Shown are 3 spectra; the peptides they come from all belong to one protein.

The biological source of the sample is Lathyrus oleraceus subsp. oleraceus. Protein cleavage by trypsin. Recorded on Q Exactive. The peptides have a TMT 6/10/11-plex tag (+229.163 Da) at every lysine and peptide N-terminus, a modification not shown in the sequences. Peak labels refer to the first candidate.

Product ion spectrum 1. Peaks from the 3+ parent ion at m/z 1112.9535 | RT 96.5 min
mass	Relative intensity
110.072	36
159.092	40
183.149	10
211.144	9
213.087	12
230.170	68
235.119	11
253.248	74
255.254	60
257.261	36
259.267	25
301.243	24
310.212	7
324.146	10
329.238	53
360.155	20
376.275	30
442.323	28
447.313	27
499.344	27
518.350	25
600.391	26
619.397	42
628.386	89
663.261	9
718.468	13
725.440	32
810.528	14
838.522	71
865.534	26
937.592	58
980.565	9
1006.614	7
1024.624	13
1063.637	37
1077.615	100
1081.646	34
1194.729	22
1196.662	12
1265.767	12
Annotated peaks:
- y1 +K, 376.275
- y2 +A, 447.313
- y3 +A, 518.350
- y4 +T, 619.397
- y5 +V, 718.468
- y6 +F, 865.534
- y7 +D, 980.565
- y8 +P, 1077.615
- b1 +V, 329.238
- b2 +I, 442.323
- b3 +G, 499.344
- b4 +E, 628.386
- b5 +P, 725.440
- b6 +I, 838.522
- b7 +V, 937.592
- b8 +S, 1024.624
- b9 +G, 1081.646
- b10 +L, 1194.729
- b11 +A, 1265.767
- y9-H2O, 1196.662
- b8-H2O, 1006.614
- b9-H2O, 1063.637
- a1, 301.243
- a4, 600.391
- a6, 810.528
- internal-PI-CO, 183.149
- internal-PI, 211.144
- internal-PD, 213.087
- internal-HP, 235.119
- internal-PIV, 310.212
- internal-WH, 324.146
- internal-PDF, 360.155
- immonium H, 110.072
- immonium W, 159.092
- cleaved tag, 230.170
Interpretation: VIGEPIVSGLALDGSWLWHPDFVTAAK
Conf.: 0.99

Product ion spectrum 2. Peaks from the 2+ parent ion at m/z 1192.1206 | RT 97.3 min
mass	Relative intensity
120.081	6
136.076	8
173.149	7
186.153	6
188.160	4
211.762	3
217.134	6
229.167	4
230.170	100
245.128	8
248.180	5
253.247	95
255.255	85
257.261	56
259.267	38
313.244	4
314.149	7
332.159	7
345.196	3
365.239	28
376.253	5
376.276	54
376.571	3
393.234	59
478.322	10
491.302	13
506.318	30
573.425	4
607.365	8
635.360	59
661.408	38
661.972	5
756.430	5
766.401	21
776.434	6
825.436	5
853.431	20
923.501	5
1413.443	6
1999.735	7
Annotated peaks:
- y1 +K, 376.276
- y2 +D, 491.302
- y4 +GL, 661.408
- y5 +D, 776.434
- y6 +F, 923.501
- b1 +Y, 393.234
- b2 +I, 506.318
- b3 +E, 635.360
- b4 +M, 766.401
- b5 +S, 853.431
- a1, 365.239
- a2, 478.322
- a3, 607.365
- a5, 825.436
- internal-PF-CO, 217.134
- internal-PF, 245.128
- internal-SPF-H2O, 314.149
- internal-SPF, 332.159
- immonium F, 120.081
- immonium Y, 136.076
- cleaved tag, 230.170
Interpretation: YIEMSPFSYLFDGLDK
Conf.: 0.99

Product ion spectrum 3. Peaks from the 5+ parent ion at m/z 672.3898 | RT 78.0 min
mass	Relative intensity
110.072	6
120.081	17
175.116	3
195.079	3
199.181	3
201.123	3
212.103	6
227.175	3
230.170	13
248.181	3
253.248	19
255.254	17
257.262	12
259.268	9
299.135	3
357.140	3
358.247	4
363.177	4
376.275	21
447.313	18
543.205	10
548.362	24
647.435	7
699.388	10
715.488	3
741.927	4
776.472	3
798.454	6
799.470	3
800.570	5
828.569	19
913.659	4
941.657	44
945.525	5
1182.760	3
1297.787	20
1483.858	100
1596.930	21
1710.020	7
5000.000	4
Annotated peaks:
- y1 +K, 376.275
- y2 +A, 447.313
- y3 +T, 548.362
- y4 +V, 647.435
- y5 +E, 776.472
- b3 +KGA, 715.488
- b3++, 358.247
- b4 +I, 828.569
- b5 +L, 941.657
- b8 +PGS, 1182.760
- b9 +D, 1297.787
- b11 +AD, 1483.858
- b12 +I, 1596.930
- b13 +I, 1710.020
- a4, 800.570
- a5, 913.659
- internal-IL-CO, 199.181
- internal-VT, 201.123
- internal-NP, 212.103
- internal-IL, 227.175
- internal-PNS, 299.135
- internal-PGSD, 357.140
- internal-PGSDAD, 543.205
- immonium F, 120.081
- cleaved tag, 230.170
Interpretation: KGAILPGSDADIIILNPNSSFEVTAK
Conf.: 0.99

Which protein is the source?
dihydropyrimidinase (KIW84_020585, A0A9D4Y6S0, Pisum sativum).

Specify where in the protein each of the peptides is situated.
VIGEPIVSGLALDGSWLWHPDFVTAAK (314-340), KGAILPGSDADIIILNPNSSFEVTAK (437-462), YIEMSPFSYLFDGLDK (507-522).

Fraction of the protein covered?
13% of the sequence (69 out of 542 residues).